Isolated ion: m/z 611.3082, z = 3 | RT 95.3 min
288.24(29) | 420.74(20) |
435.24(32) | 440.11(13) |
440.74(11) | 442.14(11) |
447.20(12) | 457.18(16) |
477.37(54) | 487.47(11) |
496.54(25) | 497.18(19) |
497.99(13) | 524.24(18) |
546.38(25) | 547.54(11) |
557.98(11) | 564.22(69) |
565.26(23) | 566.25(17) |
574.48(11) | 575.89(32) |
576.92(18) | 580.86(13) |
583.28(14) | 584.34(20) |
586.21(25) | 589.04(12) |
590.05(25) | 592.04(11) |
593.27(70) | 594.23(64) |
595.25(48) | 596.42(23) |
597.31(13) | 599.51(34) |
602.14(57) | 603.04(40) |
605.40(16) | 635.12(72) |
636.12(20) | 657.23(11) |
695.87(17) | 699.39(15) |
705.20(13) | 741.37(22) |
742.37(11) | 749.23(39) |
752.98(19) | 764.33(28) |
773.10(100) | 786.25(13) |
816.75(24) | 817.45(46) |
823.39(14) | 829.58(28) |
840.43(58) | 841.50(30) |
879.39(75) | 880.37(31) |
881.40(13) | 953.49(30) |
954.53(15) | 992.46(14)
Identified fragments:
773.10	b14++
879.39	y7
635.12	b12++ or y5
564.22	y4
840.43	b8
477.37	b9++
599.51	b11++
435.24	y3
880.37	y7 isotope
953.49	b9
841.50	b8 isotope
288.24	y2
829.58	b15++
764.33	y6
546.38	y9++
565.26	y4 isotope
741.37	b7
420.74	b8++
584.34	a6
497.18	y8++
695.87	y12++
605.40	precursor-H2O+++
699.39	b13++
954.53	b9 isotope
992.46	y8
742.37	b7 isotope
442.14	b4
Top candidate: AQELGIEVIDEAEM[Oxidation]LR [0.99]
Chemical formula: C77H130N20O29S; Calculated mass: 1830.9033 Da; Error: -0.3 ppm; Bonds covered: 10 of 15; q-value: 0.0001; Source protein: DNA ligase (ligA, Q8XBL5); Location: 652-667; Precursor neutral mass: 1830.903 Da

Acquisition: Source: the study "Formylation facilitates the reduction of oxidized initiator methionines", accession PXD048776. The sample was obtained from Escherichia coli. Experimental condition: method: C18 nanoLC, Orbitrap Fusion Lumos, positive mode, DDA CID. The protease here was trypsin. Fragmentation used: CID. Fragments were measured at unit resolution, so match them within 0.5 m/z.